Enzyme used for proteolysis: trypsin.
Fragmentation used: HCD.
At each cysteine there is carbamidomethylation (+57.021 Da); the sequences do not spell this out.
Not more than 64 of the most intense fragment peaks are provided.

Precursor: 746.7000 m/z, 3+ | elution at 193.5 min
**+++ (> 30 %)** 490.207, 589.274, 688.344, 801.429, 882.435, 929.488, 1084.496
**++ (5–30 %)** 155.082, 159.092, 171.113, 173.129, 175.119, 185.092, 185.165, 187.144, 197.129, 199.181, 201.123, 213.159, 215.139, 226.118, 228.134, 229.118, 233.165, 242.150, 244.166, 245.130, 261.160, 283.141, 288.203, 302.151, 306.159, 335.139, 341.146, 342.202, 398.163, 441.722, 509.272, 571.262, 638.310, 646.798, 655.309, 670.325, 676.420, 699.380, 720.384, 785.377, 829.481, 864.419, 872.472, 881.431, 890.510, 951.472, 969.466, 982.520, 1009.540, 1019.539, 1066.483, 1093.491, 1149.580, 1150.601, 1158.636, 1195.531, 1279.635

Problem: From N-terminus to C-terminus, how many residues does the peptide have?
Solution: 20 residues.

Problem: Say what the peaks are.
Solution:
- 155.08: internal-GP
- 185.09: internal-SP
- 185.17: internal-VI-CO
- 213.16: internal-VI
- 226.12: internal-PQ
- 242.15: internal-IAG
- 245.13: internal-PF
- 283.14: internal-GPQ
- 335.14: b2-H2O
- 341.15: internal-PQD
- 441.72: y8++
- 490.21: b3
- 509.27: y5
- 571.26: b4-H2O
- 589.27: b4
- 638.31: y6
- 646.80: y12-NH3++
- 655.31: y12++
- 688.34: b5
- 785.38: y7
- 801.43: b6
- 864.42: y8-H2O
- 872.47: b7
- 882.44: y8
- 929.49: b8
- 969.47: y9
- 1066.48: y10-H2O
- 1084.50: y10
- 1195.53: y11-NH3

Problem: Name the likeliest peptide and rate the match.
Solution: [Acetyl]-YFHVVIAGPQDSPFEGGTFK - 99%